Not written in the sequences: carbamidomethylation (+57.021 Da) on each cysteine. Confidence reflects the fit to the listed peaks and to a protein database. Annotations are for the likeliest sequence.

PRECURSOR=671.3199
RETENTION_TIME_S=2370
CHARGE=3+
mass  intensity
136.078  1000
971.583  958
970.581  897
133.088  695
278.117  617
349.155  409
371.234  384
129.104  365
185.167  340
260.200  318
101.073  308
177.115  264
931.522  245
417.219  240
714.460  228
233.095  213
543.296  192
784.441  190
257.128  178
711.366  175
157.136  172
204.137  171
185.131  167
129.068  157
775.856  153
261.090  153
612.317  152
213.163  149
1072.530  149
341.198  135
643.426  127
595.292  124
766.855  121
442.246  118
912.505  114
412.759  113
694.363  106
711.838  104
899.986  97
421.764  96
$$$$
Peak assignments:
136.078,immonium Y
278.117,b2
349.155,b3
129.104,y1-H2O
101.073,immonium Q
543.296,y5
784.441,y7
204.137,y2
775.856,y13^2
261.090,b2-NH3
1072.530,y9
341.198,y3
766.855,y13-H2O^2
442.246,y4
912.505,y8
Call: YNAIEGEYCQIQTTHGK
Certainty: 99%
Modifications: only the fixed ones
Share of listed intensity explained: 38%
Cleavages seen: 10 of 16
Neutral mass: 2010.938 Da

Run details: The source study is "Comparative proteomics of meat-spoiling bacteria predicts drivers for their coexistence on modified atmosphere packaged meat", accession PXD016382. Sample conditions: material: bacterial cells; medium: meat simulation medium; time: exponential growth phase. Proteins were subjected to digestion with trypsin. Acquired on Q Exactive HF-X with HCD.